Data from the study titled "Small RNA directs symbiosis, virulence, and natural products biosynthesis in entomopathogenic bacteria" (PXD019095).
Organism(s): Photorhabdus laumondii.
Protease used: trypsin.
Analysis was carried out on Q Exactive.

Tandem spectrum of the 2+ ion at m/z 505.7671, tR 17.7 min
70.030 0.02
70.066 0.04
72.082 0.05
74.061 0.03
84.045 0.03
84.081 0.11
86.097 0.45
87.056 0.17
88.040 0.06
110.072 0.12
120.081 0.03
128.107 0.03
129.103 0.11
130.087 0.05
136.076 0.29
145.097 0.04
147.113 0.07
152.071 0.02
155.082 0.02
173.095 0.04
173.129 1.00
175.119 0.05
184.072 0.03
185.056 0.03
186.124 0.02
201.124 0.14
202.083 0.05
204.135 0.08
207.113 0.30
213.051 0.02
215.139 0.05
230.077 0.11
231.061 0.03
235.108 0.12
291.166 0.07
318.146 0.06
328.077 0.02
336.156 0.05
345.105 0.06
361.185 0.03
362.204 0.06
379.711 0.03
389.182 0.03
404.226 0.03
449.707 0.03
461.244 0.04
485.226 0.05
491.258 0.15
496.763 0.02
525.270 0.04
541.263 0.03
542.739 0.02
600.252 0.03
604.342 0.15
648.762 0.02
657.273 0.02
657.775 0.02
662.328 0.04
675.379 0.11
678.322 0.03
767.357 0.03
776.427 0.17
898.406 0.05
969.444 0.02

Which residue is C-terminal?
R, that is, arginine.

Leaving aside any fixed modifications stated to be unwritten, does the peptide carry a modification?
No.

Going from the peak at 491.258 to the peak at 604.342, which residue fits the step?
A residue mass of 113.084, that of leucine or isoleucine (L/I), matches the observed gap of 113.084.

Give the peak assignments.
175.119	y1
404.226	y3
491.258	y4
604.342	y5
675.379	y6
776.427	y7
235.108	b2
336.156	b3
379.711	y7-H2O^2
461.244	y8-H2O^2
318.146	b3-H2O
389.182	b4-H2O
207.113	a2
496.763	p-H2O^2
74.061	Imm-T
84.045	Imm-Q-NH3
86.097	Imm-L/I
136.076	Imm-Y

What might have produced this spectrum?
AYTALSTQR, 0.99

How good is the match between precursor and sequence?
That is an error of +0.4 ppm, since the calculated m/z is 505.7669.

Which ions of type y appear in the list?
y1, y3, y4, y5, y6 and y7.